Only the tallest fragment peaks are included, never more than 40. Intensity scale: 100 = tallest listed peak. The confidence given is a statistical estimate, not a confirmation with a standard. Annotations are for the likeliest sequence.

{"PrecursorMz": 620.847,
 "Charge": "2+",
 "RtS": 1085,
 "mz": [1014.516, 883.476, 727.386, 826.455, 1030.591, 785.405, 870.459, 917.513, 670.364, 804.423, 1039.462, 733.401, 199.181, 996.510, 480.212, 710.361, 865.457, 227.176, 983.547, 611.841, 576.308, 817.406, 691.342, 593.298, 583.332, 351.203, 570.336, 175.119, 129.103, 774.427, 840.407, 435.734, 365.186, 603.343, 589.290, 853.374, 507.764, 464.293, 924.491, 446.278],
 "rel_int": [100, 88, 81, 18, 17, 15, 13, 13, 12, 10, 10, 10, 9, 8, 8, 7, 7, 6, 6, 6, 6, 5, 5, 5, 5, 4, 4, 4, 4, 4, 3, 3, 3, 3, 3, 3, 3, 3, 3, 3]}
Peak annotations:
1014.516	y10
883.476	y9
727.386	y7
826.455	y8
670.364	y6
199.181	a2
996.510	y10-H2O
710.361	y7-NH3
227.176	b2
611.841	p-H2O²⁺
583.332	y5
175.119	y1
507.764	y10²⁺
Shortlist: {"LLMGVGSGTHIR": "99%"}
PTMs: none; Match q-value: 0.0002; Observed mass: 1239.679 Da; Stretches of unproven order: G8-I11

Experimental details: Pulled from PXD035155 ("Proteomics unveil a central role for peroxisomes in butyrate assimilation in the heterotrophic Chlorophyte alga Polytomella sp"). The material is from Polytomella sp. SAG 198.80. The digestion used trypsin. Instrument of acquisition: Q Exactive HF.